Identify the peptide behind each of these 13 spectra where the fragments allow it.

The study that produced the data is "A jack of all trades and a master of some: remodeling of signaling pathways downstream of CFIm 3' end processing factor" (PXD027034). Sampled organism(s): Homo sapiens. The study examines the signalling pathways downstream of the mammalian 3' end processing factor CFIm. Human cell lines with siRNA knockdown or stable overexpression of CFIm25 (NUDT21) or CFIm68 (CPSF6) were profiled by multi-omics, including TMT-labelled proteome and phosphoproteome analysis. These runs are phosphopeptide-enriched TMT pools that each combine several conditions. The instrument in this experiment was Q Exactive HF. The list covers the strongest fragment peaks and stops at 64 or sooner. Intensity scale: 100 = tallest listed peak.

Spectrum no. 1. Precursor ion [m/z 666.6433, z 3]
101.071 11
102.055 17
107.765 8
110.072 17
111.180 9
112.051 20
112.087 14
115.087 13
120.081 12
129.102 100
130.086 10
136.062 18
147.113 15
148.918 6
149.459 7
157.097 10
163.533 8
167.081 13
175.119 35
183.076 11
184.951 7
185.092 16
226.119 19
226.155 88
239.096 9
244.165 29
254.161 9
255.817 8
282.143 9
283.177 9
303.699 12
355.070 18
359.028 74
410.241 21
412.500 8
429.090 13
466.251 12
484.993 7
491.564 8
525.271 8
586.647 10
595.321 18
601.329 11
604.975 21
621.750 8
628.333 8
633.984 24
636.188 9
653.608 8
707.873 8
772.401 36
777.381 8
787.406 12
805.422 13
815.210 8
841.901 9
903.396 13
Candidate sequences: no confident match

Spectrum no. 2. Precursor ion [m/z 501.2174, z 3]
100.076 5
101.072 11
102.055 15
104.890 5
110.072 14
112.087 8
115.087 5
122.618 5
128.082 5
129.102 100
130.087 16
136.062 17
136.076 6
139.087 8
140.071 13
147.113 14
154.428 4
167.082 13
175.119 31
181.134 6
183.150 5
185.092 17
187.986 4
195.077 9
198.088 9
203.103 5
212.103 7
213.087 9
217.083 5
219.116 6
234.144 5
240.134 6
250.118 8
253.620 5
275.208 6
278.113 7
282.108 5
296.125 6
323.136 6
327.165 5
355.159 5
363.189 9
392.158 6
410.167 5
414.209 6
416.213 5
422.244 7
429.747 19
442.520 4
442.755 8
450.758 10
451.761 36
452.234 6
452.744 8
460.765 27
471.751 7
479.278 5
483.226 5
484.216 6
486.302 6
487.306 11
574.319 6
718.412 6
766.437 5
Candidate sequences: unidentified

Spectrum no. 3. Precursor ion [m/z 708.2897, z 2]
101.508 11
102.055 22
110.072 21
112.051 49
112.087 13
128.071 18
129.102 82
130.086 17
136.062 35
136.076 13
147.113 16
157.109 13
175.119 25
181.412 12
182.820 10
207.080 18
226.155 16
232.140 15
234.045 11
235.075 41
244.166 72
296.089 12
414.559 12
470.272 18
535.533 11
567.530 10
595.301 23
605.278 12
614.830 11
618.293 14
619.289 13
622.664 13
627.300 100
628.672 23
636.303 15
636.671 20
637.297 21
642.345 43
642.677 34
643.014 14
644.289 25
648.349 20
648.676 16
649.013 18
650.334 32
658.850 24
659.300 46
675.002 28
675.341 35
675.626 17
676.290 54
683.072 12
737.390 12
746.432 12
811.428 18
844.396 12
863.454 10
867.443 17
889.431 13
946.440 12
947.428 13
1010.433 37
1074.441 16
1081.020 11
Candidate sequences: not identified

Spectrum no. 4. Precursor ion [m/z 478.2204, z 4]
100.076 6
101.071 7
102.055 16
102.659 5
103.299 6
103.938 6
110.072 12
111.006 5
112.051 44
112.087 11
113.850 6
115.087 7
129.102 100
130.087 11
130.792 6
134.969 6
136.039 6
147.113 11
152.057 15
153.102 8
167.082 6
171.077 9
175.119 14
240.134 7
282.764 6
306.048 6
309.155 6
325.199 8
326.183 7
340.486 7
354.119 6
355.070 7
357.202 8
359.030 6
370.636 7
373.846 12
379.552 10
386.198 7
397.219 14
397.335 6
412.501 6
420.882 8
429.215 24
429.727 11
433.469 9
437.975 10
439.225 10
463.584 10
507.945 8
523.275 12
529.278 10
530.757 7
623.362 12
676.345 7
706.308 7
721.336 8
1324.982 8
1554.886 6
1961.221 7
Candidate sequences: no confident match

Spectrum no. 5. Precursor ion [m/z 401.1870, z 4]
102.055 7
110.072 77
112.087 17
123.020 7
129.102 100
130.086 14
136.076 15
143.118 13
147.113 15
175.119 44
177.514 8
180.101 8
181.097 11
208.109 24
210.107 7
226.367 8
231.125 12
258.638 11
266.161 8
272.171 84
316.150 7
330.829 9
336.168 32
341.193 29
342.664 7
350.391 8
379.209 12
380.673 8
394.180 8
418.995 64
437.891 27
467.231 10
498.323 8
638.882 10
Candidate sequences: not identified

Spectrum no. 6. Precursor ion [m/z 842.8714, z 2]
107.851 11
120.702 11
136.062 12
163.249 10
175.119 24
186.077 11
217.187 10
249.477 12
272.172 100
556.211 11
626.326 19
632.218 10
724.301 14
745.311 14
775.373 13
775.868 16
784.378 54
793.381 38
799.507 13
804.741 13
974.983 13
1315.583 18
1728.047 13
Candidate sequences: unassigned

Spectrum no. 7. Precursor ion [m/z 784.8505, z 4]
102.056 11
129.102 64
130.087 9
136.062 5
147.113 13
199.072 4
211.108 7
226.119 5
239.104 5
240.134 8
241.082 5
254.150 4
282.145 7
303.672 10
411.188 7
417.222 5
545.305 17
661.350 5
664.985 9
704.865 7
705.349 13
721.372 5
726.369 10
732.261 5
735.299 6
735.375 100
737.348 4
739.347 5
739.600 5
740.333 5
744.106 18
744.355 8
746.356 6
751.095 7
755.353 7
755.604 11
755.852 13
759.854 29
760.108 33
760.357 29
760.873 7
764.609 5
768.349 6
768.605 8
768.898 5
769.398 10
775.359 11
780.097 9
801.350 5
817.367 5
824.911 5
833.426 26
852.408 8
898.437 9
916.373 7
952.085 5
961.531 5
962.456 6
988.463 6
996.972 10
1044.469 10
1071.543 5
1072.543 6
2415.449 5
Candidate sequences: unidentified

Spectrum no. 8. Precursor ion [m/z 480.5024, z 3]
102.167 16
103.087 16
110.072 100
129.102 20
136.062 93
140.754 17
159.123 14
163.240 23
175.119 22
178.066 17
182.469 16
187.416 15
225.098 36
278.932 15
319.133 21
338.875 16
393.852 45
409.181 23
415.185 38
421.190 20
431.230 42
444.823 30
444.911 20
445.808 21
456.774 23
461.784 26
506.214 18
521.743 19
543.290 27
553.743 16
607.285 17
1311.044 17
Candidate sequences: no peptide assigned

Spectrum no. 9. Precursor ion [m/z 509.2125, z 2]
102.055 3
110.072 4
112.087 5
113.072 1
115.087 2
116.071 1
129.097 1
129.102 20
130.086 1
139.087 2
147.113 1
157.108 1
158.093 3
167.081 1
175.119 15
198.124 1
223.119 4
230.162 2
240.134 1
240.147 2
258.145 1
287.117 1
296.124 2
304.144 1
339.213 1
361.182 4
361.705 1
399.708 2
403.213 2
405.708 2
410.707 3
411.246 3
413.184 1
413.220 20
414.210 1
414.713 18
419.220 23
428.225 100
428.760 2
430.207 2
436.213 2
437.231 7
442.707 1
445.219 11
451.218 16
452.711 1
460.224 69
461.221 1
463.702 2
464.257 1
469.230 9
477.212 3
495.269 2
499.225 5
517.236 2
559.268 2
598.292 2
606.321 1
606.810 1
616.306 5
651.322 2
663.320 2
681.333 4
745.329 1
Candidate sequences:
1. M[Oxidation]RVSS[Phospho]GER	moderate, 80%
2. M[Oxidation]RVS[Phospho]SGER	very low, 20%
Same sequence; the site is what is uncertain.
Species: Homo sapiens
Labelled peaks (first sequence):
102.055 3 immonium E
110.072 4 n/a
112.087 5 immonium R-NH3
113.072 1 n/a
115.087 2 n/a
116.071 1 n/a
129.097 1 n/a
129.102 20 n/a
130.086 1 n/a
139.087 2 n/a
147.113 1 n/a
157.108 1 y1-H2O
158.093 3 y1-NH3
167.081 1 n/a
175.119 15 y1
198.124 1 n/a
223.119 4 n/a
230.162 2 n/a
240.134 1 n/a
240.147 2 b2-CH4SO
258.145 1 n/a
287.117 1 b2-NH3
296.124 2 n/a
304.144 1 b2
339.213 1 b3-CH4SO
361.182 4 y3
361.705 1 n/a
399.708 2 n/a
403.213 2 b3
405.708 2 n/a
410.707 3 n/a
411.246 3 n/a
413.184 1 n/a
413.220 20 n/a
414.210 1 n/a
414.713 18 n/a
419.220 23 n/a
428.225 100 n/a
428.760 2 n/a
430.207 2 y4-H3PO4
436.213 2 n/a
437.231 7 n/a
442.707 1 n/a
445.219 11 n/a
451.218 16 n/a
452.711 1 n/a
460.224 69 precursor-H3PO4^2
461.221 1 n/a
463.702 2 n/a
464.257 1 n/a
469.230 9 n/a
477.212 3 precursor-CH4SO^2
495.269 2 n/a
499.225 5 n/a
517.236 2 y5-H3PO4
559.268 2 b5-H3PO4
598.292 2 n/a
606.321 1 n/a
606.810 1 n/a
616.306 5 b6-H3PO4
651.322 2 n/a
663.320 2 n/a
681.333 4 n/a
745.329 1 b7-H3PO4

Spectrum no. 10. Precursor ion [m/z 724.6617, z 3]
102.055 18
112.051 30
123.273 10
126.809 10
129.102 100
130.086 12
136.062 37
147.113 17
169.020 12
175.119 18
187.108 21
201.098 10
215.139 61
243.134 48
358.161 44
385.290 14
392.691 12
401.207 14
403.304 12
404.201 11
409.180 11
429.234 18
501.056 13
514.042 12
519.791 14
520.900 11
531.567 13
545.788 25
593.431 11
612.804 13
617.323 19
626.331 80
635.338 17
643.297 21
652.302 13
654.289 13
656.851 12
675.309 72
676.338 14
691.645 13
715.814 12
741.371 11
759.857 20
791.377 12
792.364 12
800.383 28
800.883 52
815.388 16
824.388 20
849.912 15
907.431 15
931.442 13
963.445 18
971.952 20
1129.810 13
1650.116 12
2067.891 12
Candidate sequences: no peptide assigned

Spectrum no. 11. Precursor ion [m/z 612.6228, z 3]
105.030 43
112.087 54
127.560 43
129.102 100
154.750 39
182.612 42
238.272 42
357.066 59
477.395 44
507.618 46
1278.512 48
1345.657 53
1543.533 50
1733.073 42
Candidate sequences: no reliable match

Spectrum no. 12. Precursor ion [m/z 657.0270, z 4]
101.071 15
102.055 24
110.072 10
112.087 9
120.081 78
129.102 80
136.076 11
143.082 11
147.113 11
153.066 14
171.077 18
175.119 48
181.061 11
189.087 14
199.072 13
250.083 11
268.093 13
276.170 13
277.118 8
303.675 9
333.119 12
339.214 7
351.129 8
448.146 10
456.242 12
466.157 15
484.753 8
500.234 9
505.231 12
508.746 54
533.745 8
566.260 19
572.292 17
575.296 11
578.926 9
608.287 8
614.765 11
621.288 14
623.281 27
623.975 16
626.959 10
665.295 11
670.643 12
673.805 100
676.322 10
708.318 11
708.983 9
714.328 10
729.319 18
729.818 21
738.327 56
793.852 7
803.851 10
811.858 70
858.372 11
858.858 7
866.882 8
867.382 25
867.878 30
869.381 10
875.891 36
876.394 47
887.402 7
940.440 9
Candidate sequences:
1. ES[Phospho]STDFKQFETNDQC[Carbamidomethyl]RPYHR	low, 45%
2. ESS[Phospho]TDFKQFETNDQC[Carbamidomethyl]RPYHR	very low, 25%
3. ESST[Phospho]DFKQFETNDQC[Carbamidomethyl]RPYHR	very low, 25%
Same sequence; the site is what is uncertain.
Species: Homo sapiens
Labelled peaks (first sequence):
101.071 15 immonium Q
102.055 24 a1
110.072 10 immonium H
112.087 9 immonium R-NH3
120.081 78 immonium F
129.102 80 n/a
136.076 11 immonium Y
143.082 11 n/a
147.113 11 n/a
153.066 14 n/a
171.077 18 int(ST-H2O)
175.119 48 y1
181.061 11 n/a
189.087 14 int(ST)
199.072 13 b2-H3PO4
250.083 11 n/a
268.093 13 n/a
276.170 13 int(FK)
277.118 8 int(FE)
303.675 9 n/a
333.119 12 n/a
339.214 7 n/a
351.129 8 n/a
448.146 10 n/a
456.242 12 n/a
466.157 15 n/a
484.753 8 n/a
500.234 9 y7-NH3^2
505.231 12 n/a
508.746 54 y7^2
533.745 8 n/a
566.260 19 y8^2
572.292 17 y4
575.296 11 n/a
578.926 9 n/a
608.287 8 n/a
614.765 11 y9-NH3^2
621.288 14 n/a
623.281 27 y9^2
623.975 16 n/a
626.959 10 y14^3
665.295 11 y10-NH3^2
670.643 12 n/a
673.805 100 y10^2
676.322 10 n/a
708.318 11 n/a
708.983 9 n/a
714.328 10 y16^3
729.319 18 y11-H2O^2
729.818 21 y11-NH3^2
738.327 56 y11^2
793.852 7 n/a
803.851 10 n/a
811.858 70 y12^2
858.372 11 n/a
858.858 7 n/a
866.882 8 y13-H2O^2
867.382 25 y13-NH3^2
867.878 30 y13-NH3^2 iso1
869.381 10 n/a
875.891 36 y13^2
876.394 47 y13^2 iso1
887.402 7 n/a
940.440 9 n/a

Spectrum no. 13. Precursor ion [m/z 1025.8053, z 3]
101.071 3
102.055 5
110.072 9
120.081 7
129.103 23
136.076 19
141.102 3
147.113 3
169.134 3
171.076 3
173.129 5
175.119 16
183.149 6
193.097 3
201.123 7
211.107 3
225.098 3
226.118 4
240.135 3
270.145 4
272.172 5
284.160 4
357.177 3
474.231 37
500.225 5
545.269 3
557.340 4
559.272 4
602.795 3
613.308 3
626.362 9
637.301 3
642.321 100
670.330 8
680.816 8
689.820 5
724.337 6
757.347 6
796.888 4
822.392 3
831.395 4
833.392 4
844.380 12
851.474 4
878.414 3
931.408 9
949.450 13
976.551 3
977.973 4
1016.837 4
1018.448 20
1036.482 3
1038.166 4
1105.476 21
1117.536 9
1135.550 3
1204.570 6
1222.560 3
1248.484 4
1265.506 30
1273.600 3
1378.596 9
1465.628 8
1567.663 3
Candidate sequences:
1. VTSLRS[Phospho]PGASVSSSLTSLC[Carbamidomethyl]SSSSDPAPSDR	moderate, 80%
2. VTS[Phospho]LRSPGASVSSSLTSLC[Carbamidomethyl]SSSSDPAPSDR	very low, 15%
Same sequence; the site is what is uncertain.
Species: Homo sapiens
Labelled peaks (first sequence):
101.071 3 n/a
102.055 5 n/a
110.072 9 n/a
120.081 7 n/a
129.103 23 n/a
136.076 19 n/a
141.102 3 n/a
147.113 3 n/a
169.134 3 n/a
171.076 3 n/a
173.129 5 a2
175.119 16 y1
183.149 6 n/a
193.097 3 n/a
201.123 7 b2
211.107 3 n/a
225.098 3 n/a
226.118 4 int(PGA)
240.135 3 n/a
270.145 4 b3-H2O
272.172 5 n/a
284.160 4 n/a
357.177 3 n/a
474.231 37 y4
500.225 5 n/a
545.269 3 y5
557.340 4 b5
559.272 4 b11-H2O^2
602.795 3 b12-H2O^2
613.308 3 n/a
626.362 9 b6-H3PO4
637.301 3 n/a
642.321 100 y6
670.330 8 n/a
680.816 8 n/a
689.820 5 n/a
724.337 6 b6
757.347 6 y7
796.888 4 b16-H2O^2
822.392 3 n/a
831.395 4 n/a
833.392 4 n/a
844.380 12 y8
851.474 4 b9-H3PO4
878.414 3 b8
931.408 9 y9
949.450 13 b9
976.551 3 n/a
977.973 4 n/a
1016.837 4 n/a
1018.448 20 y10
1036.482 3 b10
1038.166 4 n/a
1105.476 21 y11
1117.536 9 b11-H2O
1135.550 3 b11
1204.570 6 b12-H2O
1222.560 3 n/a
1248.484 4 y12-NH3
1265.506 30 y12
1273.600 3 n/a
1378.596 9 y13
1465.628 8 y14
1567.663 3 n/a